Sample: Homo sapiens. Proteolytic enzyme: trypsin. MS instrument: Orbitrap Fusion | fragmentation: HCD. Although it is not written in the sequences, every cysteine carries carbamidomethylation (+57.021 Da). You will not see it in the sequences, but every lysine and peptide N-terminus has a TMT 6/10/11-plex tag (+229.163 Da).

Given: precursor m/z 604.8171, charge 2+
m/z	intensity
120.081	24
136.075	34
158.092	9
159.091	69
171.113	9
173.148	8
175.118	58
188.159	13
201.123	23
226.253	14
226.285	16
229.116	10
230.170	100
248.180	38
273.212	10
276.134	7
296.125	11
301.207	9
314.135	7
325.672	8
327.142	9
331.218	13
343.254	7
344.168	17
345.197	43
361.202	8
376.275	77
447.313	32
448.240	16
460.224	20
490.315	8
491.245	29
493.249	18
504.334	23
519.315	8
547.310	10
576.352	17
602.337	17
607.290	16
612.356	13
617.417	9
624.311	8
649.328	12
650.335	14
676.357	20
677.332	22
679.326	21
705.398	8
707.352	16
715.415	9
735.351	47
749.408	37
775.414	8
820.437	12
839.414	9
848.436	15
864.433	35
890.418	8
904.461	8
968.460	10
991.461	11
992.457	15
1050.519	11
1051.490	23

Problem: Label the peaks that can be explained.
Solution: 120.081 (imm(F)), 158.092 (y1-NH3), 159.091 (imm(W)), 175.118 (y1), 230.170 (cleaved tag), 344.168 (y2-NH3), 345.197 (b1), 361.202 (y2), 460.224 (b2), 602.337 (y4), 607.290 (b3), 707.352 (a4), 735.351 (b4), 749.408 (y5), 820.437 (a5), 848.436 (b5), 864.433 (y6)

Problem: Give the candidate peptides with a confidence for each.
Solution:
1. N(+0.98)DFQIWR, 99%

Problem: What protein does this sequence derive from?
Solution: Ubiquitin-associated domain-containing protein 2 (UBAC2, Q8NBM4), residues 50 to 56.

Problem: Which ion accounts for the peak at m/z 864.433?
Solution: The ion y6 gives the peak at m/z 864.433; it corresponds to the last 6 residues (DFQIWR), charge 1+.